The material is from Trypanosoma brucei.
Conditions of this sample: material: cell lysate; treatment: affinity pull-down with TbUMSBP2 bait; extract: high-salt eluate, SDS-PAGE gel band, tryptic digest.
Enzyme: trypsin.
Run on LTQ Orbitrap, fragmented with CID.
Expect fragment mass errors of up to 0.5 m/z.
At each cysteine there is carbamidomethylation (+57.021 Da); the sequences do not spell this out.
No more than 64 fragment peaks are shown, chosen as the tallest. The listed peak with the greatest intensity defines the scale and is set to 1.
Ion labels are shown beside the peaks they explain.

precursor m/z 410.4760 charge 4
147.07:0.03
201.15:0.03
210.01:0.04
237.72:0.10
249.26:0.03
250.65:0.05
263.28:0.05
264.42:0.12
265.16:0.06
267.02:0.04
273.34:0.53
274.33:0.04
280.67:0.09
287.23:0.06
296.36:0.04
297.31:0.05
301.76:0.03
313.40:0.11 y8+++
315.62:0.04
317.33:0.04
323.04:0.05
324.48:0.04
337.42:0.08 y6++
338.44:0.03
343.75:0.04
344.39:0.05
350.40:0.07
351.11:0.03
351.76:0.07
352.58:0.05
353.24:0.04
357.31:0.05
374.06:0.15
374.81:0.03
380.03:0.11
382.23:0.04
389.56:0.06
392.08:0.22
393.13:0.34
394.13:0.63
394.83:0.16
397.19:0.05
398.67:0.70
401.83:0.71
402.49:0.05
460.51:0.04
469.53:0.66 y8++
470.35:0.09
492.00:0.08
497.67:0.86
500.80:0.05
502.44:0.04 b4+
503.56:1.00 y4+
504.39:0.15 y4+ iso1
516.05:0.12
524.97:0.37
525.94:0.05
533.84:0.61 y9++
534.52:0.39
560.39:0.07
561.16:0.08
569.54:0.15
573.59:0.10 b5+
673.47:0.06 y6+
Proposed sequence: MKEIAETYLGEKVK - confident
Mods: none
Mass error: +3.1 ppm
Cleavages seen: 5 of 13
Species: Trypanosoma brucei